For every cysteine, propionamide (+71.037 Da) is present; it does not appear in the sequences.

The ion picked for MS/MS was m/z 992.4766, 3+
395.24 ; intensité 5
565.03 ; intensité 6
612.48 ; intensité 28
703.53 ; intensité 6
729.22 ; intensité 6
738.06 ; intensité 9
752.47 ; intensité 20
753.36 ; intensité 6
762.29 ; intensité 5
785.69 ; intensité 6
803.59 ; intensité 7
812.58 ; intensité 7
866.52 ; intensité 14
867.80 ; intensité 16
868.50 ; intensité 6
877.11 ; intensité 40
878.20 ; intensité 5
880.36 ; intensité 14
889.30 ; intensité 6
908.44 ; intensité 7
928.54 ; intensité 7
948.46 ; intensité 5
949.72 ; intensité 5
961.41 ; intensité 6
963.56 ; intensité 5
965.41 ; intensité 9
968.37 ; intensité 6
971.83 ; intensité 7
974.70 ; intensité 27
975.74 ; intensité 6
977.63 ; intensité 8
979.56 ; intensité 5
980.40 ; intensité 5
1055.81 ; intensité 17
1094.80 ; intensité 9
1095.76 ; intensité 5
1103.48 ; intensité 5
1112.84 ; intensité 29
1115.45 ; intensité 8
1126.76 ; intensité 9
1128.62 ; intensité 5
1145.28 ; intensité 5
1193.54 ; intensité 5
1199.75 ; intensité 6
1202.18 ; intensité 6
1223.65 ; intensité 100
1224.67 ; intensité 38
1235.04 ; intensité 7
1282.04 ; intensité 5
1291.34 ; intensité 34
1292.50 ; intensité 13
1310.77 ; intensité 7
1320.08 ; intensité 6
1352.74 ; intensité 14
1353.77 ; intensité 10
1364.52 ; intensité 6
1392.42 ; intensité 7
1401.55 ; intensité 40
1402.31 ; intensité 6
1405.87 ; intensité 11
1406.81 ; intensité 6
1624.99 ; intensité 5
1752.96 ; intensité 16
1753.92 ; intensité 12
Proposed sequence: TLDIGGDKELSYLSMEPEMNPFLGYR 90%
PTMs: none
Monoisotopic mass: 2974.4092 Da
Error: -0.4 ppm
Matched intensity: 64%
Bond coverage: 8 of 25
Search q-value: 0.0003
Protein match: Phosphoenolpyruvate-protein phosphotransferase (ptsI, Q183J1)
Protein positions: 332-357
Species: Clostridioides difficile
Precursor neutral mass: 2974.408 Da
Order not fixed by the main ion series: T1-L13, S14-M15, E18-M19, P21-L23, G24-Y25
Peak identities: 395.24 = y3; 612.48 = y10++; 703.53 = b13++; 738.06 = b14-H2O++; 752.47 = y6; 753.36 = y6 iso1; 803.59 = b15-H2O++; 812.58 = b15++; 866.52 = y7; 877.11 = b16++; 979.56 = y8-H2O; 1055.81 = b19++; 1112.84 = b20++; 1126.76 = y9; 1223.65 = y10; 1224.67 = y10 iso1; 1291.34 = b23++; 1310.77 = b24-H2O++; 1352.74 = y11; 1353.77 = y11 iso1; 1392.42 = b25-H2O++; 1401.55 = b25++; 1405.87 = b13; 1406.81 = b13 iso1; 1752.96 = b16; 1753.92 = b16 iso1

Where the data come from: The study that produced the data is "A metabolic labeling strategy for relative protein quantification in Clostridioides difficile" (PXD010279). Taxon: Clostridioides difficile 630. Cytosolic protein from sonicated cells, 14N sample mixed 1:1 with 15N heavy standard, SDS-PAGE with 10 gel slices, in-gel trypsin digestion, iRT peptides; nanoLC C18 80 min gradient, LTQ Orbitrap Velos Pro, top-20 DDA. Sample conditions: strain: 630Δerm; material: cells; extract: cytosolic protein fraction; medium: brain heart infusion (BHI) complex medium; time: late exponential phase; internal standard: 15N-labelled cells grown on 15N-CDCM. Digest: trypsin. The mass spectrometer used was LTQ Orbitrap Velos, with CID as the fragmentation method. MS2 resolution: low (0.5 m/z tolerance).